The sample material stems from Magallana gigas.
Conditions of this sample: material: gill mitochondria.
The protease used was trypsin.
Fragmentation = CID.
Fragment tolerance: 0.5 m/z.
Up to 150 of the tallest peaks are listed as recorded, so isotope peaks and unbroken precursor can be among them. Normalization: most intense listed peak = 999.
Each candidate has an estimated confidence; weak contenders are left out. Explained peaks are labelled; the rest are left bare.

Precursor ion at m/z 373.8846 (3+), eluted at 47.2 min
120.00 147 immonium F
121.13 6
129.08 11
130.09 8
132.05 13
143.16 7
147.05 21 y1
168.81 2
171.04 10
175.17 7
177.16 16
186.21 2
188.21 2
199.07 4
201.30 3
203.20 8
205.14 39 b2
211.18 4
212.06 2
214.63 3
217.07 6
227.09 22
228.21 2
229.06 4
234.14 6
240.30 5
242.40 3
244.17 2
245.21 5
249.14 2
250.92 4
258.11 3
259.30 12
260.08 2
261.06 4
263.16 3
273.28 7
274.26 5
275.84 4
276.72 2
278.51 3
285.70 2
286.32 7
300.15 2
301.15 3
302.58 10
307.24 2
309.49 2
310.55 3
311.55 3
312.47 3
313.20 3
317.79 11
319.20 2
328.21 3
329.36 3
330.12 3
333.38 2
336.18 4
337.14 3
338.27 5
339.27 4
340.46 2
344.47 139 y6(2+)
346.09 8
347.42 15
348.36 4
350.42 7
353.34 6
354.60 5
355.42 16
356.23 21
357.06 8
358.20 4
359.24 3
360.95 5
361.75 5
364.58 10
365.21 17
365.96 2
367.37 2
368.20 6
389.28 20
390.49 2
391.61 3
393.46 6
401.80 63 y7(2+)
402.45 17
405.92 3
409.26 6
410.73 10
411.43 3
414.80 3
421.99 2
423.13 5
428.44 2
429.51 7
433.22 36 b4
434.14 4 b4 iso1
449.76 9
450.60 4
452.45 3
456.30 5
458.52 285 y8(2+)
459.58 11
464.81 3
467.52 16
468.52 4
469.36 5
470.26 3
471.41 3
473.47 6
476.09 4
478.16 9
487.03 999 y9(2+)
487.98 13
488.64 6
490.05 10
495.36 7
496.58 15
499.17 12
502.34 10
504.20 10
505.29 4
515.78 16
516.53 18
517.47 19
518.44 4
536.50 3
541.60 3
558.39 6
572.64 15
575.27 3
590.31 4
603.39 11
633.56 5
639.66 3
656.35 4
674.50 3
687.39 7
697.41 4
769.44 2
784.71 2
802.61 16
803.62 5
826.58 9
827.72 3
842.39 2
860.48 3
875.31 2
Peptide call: FGIDAVKLEK (confidence 99%)
Elemental formula: C52H86N12O15
Share of listed intensity explained: 66%
Bond coverage: 5 of 9
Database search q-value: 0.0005
Order not shown by the fragments: A5-E9